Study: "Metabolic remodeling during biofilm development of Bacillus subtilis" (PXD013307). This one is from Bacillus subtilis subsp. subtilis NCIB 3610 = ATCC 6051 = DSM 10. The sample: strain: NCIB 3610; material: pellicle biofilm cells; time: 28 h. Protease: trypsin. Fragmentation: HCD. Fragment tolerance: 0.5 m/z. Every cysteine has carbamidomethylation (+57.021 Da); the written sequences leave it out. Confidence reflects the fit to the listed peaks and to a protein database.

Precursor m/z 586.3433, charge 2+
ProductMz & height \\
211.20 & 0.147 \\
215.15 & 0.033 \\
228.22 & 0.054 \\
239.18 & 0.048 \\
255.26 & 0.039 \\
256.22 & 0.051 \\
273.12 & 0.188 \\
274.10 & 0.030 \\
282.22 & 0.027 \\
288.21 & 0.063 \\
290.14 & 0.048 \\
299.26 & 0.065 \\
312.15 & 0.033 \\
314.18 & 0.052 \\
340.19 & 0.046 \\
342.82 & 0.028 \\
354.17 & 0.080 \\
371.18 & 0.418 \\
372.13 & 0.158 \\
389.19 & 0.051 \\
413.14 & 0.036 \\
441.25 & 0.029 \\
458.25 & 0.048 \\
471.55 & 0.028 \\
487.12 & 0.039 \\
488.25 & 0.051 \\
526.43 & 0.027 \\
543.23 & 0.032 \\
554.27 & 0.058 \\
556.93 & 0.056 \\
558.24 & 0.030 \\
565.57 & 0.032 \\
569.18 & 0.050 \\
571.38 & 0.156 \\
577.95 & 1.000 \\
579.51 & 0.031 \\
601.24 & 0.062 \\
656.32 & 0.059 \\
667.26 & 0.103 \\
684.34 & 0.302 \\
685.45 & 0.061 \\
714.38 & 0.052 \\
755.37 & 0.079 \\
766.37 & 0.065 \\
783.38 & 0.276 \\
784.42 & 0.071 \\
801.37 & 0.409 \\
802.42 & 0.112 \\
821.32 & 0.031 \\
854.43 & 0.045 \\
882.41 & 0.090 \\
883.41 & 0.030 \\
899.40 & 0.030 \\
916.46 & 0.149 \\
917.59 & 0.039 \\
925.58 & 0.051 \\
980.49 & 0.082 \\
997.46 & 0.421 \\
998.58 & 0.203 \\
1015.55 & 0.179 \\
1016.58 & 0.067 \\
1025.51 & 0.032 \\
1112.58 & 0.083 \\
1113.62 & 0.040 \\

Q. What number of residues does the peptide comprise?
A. 10 residues in total.

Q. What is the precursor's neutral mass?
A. That works out to 1170.672 Da: (m/z − 1.00728) × 2.

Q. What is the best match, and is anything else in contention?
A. RVDSLLVVDR
Match confidence: firm, 99%
Runners-up: nothing close

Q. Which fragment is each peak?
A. 228.22 a2, 239.18 b2-NH3, 256.22 b2, 273.12 y2-NH3, 290.14 y2, 354.17 b3-NH3, 371.18 b3, 389.19 y3, 441.25 b4-NH3, 458.25 b4, 488.25 y4, 543.23 a5, 554.27 b5-NH3, 571.38 b5, 601.24 y5, 656.32 a6, 667.26 b6-NH3, 684.34 b6, 685.45 b6 isotope, 714.38 y6, 755.37 a7, 766.37 b7-NH3, 783.38 b7, 801.37 y7, 802.42 y7 isotope, 882.41 b8, 883.41 b8 isotope, 899.40 y8-NH3, 916.46 y8, 917.59 y8 isotope, 980.49 b9-NH3, 997.46 b9, 998.58 b9 isotope, 1015.55 y9, 1016.58 y9 isotope

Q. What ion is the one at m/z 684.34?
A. It is b6 at m/z 684.34: the first 6 residues (RVDSLL), charge 1+.

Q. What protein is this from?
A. Glycine betaine/carnitine/choline transport ATP-binding protein OpuCA (opuCA, O34992), residues 279 to 288.